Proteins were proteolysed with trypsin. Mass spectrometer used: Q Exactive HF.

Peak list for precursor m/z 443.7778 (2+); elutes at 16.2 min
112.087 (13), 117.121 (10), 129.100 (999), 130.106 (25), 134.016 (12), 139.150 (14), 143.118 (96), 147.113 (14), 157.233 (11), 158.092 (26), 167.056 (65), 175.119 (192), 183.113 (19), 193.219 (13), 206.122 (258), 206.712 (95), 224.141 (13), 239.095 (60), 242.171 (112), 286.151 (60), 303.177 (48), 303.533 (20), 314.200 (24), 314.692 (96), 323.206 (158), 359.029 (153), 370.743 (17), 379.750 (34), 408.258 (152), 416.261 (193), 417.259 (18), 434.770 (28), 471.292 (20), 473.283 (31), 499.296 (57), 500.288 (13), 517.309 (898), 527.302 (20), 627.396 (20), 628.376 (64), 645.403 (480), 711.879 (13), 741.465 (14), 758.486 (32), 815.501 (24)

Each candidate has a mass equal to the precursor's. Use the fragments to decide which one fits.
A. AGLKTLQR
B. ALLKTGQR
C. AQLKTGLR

Final answer: A, AGLKTLQR.

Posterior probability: 99%
Labelled peaks:
- 112.09: immonium R-NH3
- 158.09: y1-NH3
- 175.12: y1
- 224.14: b3-H2O
- 286.15: y2-NH3
- 303.18: y2
- 314.20: y5-H2O^2
- 314.69: y5-NH3^2
- 323.21: y5^2
- 370.74: y6-H2O^2
- 379.75: y6^2
- 408.26: y7^2
- 416.26: y3
- 434.77: prec-H2O^2
- 471.29: b5
- 499.30: y4-H2O
- 517.31: y4
- 627.40: y5-H2O
- 628.38: y5-NH3
- 645.40: y5
- 741.47: y6-NH3
- 758.49: y6
- 815.50: y7